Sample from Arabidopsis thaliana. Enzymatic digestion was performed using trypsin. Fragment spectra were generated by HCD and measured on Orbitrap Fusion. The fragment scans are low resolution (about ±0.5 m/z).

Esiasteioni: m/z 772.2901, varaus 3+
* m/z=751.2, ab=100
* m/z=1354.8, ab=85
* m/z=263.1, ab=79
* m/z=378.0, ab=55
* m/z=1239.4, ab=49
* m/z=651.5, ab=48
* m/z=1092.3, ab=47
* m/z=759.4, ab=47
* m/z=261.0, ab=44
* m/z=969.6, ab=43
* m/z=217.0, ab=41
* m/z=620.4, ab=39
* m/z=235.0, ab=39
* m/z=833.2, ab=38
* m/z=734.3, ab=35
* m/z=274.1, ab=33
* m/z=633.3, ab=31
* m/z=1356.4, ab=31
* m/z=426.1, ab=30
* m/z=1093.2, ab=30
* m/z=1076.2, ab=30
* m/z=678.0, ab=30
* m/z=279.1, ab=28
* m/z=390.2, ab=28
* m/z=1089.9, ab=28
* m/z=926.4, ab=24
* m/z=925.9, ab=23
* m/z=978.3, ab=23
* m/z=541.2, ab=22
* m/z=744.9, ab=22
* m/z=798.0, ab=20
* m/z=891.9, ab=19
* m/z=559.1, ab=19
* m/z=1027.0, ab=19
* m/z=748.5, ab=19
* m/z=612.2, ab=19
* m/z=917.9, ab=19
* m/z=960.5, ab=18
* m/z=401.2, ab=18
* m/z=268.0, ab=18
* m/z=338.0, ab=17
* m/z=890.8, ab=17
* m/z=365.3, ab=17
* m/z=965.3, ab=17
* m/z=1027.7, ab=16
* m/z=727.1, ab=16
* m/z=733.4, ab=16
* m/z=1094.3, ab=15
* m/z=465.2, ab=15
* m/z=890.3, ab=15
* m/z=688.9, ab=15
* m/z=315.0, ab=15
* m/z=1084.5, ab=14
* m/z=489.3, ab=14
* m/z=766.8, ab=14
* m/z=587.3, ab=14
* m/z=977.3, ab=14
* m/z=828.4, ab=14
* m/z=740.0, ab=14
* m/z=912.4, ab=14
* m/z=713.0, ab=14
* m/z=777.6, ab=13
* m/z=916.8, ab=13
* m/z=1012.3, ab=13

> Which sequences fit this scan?
M(ox)DDSADFYDFDDDNKDENK - 0.99

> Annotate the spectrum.
ion	m/z
y2	261.0
y3	390.2
y5	633.3
y8	977.3
y8++	489.3
y9	1092.3
y10	1239.4
y10++	620.4
y11++	678.0
y12++	759.4
y14++	890.8
y15++	925.9
y16++	969.6
y17++	1027.0
y18++	1084.5
b2	263.1
b3	378.0
b4	465.2
b7	798.0
b9	1076.2
b12++	727.1
b17++	1027.7
y15-H2O++	916.8
a2	235.0
y16-H2O++ or y8-NH3	960.5
y9 isotope	1093.2

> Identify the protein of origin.
ISWI chromatin-remodeling complex ATPase CHR11 (CHR11, Q8RWY3), residues 709 to 727 (shared; other genes: 2).

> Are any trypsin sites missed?
n = 1; after K15.